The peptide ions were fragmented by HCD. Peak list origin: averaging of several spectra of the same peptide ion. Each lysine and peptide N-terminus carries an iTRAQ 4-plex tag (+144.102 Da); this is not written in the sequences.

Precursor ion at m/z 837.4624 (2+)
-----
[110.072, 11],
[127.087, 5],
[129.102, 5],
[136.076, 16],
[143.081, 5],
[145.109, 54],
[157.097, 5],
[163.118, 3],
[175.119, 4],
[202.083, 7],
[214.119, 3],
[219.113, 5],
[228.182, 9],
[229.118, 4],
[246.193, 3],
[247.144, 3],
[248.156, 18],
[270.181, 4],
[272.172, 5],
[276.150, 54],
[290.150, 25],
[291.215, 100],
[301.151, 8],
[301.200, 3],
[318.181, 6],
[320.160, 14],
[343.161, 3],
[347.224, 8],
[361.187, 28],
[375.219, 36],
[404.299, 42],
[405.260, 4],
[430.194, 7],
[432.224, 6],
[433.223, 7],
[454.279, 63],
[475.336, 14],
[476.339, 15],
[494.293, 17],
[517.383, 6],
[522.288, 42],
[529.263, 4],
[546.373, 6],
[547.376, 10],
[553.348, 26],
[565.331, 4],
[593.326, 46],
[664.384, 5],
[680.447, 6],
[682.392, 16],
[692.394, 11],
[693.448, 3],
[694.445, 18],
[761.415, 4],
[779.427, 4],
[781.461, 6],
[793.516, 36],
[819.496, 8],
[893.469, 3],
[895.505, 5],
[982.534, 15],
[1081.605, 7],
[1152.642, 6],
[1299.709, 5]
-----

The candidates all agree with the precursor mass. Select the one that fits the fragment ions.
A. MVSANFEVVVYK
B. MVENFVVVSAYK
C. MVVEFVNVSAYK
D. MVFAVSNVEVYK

D, that is, MVFAVSNVEVYK. Matched b and y ions per candidate: 6 for A, 5 for B, 5 for C and 17 for D.

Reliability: almost certain
Fragment ions: {"imm Y": 136.076, "intact tag": 145.109, "int(SN)": 202.083, "int(NV)": 214.119, "int(FA)": 219.113, "int(VE)": 229.118, "int(VF)": 247.144, "a1": 248.156, "b1": 276.150, "y1": 291.215, "int(VSN)": 301.151, "int(VFA)": 318.181, "int(NVE)": 343.161, "a2": 347.224, "b2": 375.219, "int(SNVE)": 430.194, "y2": 454.279, "a3": 494.293, "b3": 522.288, "y3": 553.348, "a4": 565.331, "b4": 593.326, "y4-H2O": 664.384, "y4": 682.392, "b5": 692.394, "b6-H2O": 761.415, "b6": 779.427, "y5": 781.461, "b7": 893.469, "y6": 895.505, "y7": 982.534, "y8": 1081.605, "y9": 1152.642, "y10": 1299.709}